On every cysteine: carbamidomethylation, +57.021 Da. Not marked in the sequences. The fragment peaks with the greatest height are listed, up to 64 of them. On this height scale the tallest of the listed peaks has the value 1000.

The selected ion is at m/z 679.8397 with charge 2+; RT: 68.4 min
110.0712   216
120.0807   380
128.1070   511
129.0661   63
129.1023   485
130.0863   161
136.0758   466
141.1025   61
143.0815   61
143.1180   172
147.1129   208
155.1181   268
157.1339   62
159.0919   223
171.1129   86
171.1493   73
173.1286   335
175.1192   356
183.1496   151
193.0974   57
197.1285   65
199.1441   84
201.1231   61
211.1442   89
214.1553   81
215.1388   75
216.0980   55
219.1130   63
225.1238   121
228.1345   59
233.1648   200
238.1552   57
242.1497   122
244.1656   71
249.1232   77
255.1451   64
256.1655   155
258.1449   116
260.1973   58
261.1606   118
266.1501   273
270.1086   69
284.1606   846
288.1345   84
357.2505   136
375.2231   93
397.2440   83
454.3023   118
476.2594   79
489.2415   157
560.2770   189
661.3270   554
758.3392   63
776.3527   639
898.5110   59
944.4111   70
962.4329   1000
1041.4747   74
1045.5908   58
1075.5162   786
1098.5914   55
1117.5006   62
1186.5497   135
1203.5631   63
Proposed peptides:
  (ac)-LQLWDTAGQER (weak, 40%)
  (ac)-LQIWDTAGQER (weak, 40%)
  (ac)-IQIWDTAGQER (very weak, 5%)
  (ac)-IQLWDTAGQER (very weak, 5%)
I/L variants: identical fragment masses.
Neutral mass: 1357.665 Da
Peak identities (best match): {"a1": 128.1070, "internal AG": 129.0661, "imm. W": 159.0919, "y1": 175.1192, "internal QL-CO": 214.1553, "internal QL": 242.1497, "a2": 256.1655, "b2-H2O": 266.1501, "b2": 284.1606, "b3": 397.2440, "y4": 489.2415, "y5": 560.2770, "y6": 661.3270, "y7-H2O": 758.3392, "y7": 776.3527, "y8": 962.4329, "y9": 1075.5162, "y10-NH3": 1186.5497}

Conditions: The sample material stems from Homo sapiens. Recorded for this sample: clinical group: histologically normal; time: adult; material: kidney; extract: SDS-PAGE gel protein fractionation; method: gel fractionation, LTQ Orbitrap Elite; fraction: 27. Proteins were proteolysed with trypsin. Fragmentation: HCD.